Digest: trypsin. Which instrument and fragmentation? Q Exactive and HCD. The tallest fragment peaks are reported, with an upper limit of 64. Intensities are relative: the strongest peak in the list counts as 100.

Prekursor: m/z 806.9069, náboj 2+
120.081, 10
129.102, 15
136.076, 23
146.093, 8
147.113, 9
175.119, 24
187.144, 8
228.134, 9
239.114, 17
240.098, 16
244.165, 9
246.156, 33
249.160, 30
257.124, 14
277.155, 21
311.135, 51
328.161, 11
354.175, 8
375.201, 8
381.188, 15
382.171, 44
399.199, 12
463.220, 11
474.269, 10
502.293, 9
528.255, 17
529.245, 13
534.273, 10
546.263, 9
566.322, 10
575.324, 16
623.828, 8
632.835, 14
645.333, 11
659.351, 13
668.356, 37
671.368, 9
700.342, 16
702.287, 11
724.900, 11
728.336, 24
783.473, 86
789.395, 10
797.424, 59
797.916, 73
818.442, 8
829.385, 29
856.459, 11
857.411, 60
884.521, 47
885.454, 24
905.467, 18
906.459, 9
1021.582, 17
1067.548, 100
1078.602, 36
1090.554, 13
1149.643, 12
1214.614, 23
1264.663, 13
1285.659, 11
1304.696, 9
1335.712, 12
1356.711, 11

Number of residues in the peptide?
14 residues in total.

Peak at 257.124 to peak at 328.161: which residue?
Difference 71.037, in line with alanine (A) (residue mass 71.037).

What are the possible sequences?
QQAAFPLPDQQQNK
Probability: 99%

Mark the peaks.
y9 (1067.548), y7 (857.411), b3-NH3 (311.135), b4-NH3 (382.171), y10 (1214.614), b5-H2O (528.255), b2-H2O (239.114), b2-NH3 (240.098), b4-H2O (381.188), y1-H2O (129.102), b2 (257.124), b5-NH3 (529.245), b4 (399.199), b3 (328.161), y5 (645.333), y11 (1285.659), F immonium (120.081), y9^2+ (534.273), y1 (147.113), b5 (546.263)
Another precursor seems to contribute: YLADAGHTPIVVEAR, 2+, precursor 806.43. Ions: y1 (175.119), y2 (246.156), b2 (277.155), y3 (375.201), b4 (463.220), y4 (474.269), b7 (728.336), y7 (783.473), b8 (829.385), y8 (884.521), y9 (1021.582), y10 (1078.602), y11 (1149.643), y12 (1264.663)